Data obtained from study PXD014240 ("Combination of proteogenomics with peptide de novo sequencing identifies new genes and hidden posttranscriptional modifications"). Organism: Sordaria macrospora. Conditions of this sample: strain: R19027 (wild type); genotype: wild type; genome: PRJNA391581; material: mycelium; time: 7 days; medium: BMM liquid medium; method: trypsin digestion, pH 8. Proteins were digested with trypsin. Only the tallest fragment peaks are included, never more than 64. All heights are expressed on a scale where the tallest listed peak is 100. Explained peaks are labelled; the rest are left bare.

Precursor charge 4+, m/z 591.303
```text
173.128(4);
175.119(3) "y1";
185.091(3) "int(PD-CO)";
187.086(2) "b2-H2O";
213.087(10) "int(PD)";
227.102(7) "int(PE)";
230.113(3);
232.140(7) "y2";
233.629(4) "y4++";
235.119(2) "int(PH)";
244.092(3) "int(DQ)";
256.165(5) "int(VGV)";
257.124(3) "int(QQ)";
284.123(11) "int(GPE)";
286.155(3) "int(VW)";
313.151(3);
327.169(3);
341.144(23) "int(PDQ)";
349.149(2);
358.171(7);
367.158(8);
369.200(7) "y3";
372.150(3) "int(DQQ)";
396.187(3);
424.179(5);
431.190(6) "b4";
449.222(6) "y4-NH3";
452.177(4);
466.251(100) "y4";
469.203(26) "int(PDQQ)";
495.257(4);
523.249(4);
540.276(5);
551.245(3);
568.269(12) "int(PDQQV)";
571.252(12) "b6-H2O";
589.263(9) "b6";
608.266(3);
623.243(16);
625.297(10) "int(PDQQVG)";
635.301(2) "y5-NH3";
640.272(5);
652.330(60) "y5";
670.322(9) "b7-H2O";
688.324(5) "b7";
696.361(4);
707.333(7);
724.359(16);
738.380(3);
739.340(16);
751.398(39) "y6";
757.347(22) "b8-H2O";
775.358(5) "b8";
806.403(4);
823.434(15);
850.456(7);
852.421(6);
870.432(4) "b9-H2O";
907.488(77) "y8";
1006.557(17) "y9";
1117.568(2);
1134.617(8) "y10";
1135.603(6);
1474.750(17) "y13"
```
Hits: {"FGPEGTVSIPDQQVGVVWPHGR": "almost certain"}
Modifications: none
Molecular formula: C107H160N30O31
Calculated mass: 2361.1866 Da
Matched intensity: 76%
Bond coverage: 14 of 21
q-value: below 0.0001
Protein: Anaphase-promoting complex subunit 4-like WD40 domain-containing protein (SMACR_06119, A0A8S8ZWC2)
Species: Sordaria macrospora
Precursor neutral mass: 2361.183 Da